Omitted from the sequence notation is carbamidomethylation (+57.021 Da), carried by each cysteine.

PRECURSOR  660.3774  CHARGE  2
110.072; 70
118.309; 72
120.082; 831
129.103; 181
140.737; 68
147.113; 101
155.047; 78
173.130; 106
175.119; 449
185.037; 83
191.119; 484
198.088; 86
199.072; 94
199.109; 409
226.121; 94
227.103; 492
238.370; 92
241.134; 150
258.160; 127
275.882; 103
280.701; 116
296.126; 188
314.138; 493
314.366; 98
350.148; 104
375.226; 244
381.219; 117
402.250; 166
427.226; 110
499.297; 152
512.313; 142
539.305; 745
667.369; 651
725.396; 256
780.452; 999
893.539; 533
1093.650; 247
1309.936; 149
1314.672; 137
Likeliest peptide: PESLLLQHNLR
How sure: near certain
PTMs: none
Chemical formula: C58H98N18O17
Theoretical neutral mass: 1318.7357 Da
Precursor error: +3.4 ppm
From protein: Signal transducer and activator of transcription 2 (STAT2, P52630)
Protein positions: 78-88
Taxon: Homo sapiens
Measured neutral mass: 1318.740 Da
Order taken from the database: P1-E2, N9-L10
Fragment ions:
110.072 → imm(H)
175.119 → y1
199.109 → a2
227.103 → b2
296.126 → b3-H2O
314.138 → b3
402.250 → y3
427.226 → b4
539.305 → y4
667.369 → y5
780.452 → y6
893.539 → y7
1093.650 → y9

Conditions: The sample under study is from Homo sapiens. Fragmentation technique: HCD.